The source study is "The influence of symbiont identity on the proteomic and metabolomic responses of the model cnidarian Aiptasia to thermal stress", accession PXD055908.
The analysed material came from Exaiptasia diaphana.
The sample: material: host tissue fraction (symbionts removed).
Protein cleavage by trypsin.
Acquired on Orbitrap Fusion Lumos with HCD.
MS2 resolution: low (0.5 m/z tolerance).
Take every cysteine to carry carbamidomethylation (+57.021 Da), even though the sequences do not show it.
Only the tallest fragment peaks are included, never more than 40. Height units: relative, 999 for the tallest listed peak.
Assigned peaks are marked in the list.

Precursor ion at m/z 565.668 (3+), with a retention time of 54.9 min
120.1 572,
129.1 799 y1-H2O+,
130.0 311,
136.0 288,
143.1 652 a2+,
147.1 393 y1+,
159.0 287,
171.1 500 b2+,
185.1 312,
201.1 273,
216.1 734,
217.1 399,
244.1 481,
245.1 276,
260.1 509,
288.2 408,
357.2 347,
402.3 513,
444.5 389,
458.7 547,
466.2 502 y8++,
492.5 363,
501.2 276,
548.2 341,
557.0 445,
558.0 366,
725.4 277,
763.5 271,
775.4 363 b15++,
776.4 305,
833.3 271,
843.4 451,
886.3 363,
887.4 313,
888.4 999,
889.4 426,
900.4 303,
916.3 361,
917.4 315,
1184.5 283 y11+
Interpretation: VAIVKPGVPM[Oxidation]EIALNK [90%]
Calculated mass: 1693.9801 Da; Matched intensity: 21%; Bonds covered: 4 of 15; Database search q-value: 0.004; Source protein: Hypoxia up-regulated protein 1 (A0A913X5J7); Protein positions: 43-58; Species: Exaiptasia diaphana; Measured neutral mass: 1693.982 Da